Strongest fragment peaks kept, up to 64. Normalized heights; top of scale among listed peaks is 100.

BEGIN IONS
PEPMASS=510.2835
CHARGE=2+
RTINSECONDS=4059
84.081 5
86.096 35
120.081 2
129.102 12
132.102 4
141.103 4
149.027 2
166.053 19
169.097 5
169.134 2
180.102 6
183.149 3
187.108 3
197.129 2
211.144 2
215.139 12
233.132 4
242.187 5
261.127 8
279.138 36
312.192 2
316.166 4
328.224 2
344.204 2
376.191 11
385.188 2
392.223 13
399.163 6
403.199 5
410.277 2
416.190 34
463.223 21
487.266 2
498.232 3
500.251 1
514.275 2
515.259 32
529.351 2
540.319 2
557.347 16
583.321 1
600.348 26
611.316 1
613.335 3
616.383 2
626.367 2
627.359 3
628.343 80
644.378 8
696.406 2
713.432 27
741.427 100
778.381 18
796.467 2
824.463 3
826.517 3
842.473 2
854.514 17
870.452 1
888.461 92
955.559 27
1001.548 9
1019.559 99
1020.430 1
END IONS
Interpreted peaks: 741.427 [b7] | 1019.559 [precursor] | 279.138 [y2] | 86.096 [imm. L/I] | 713.432 [a7] | 463.223 [y4] | 166.053 [y1] | 778.381 [y7] | 854.514 [b8] | 557.347 [b5] | 215.139 [y2-CH4SO] | 376.191 [y3] | 261.127 [y2-H2O] | 644.378 [b6] | 242.187 [b2] | 84.081 [imm. K-NH3] | 403.199 [internal PAFS] | 316.166 [internal PAF] | 826.517 [a8] | 613.335 [internal PAFSPL] | 312.192 [y3-CH4SO] | 616.383 [a6] | 540.319 [b5-NH3] | 626.367 [b6-H2O] | 529.351 [a5] | 120.081 [imm. F] | 410.277 [b4] | 197.129 [b4-NH3++] | 500.251 [internal PAFSP]
Call: KLPAFSPLM[Oxidation]
Estimated confidence: 99%
Molecular formula: C48H78N10O12S | Bonds covered: 6 of 8 | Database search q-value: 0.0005 | Source protein: ADP-ribosylation factor-binding protein GGA2 (GGA2, Q9UJY4) | Order not shown by the fragments: K1-L2, P3-A4

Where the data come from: The sample analysed here came from Homo sapiens. Protease: none. MS used: Orbitrap Fusion.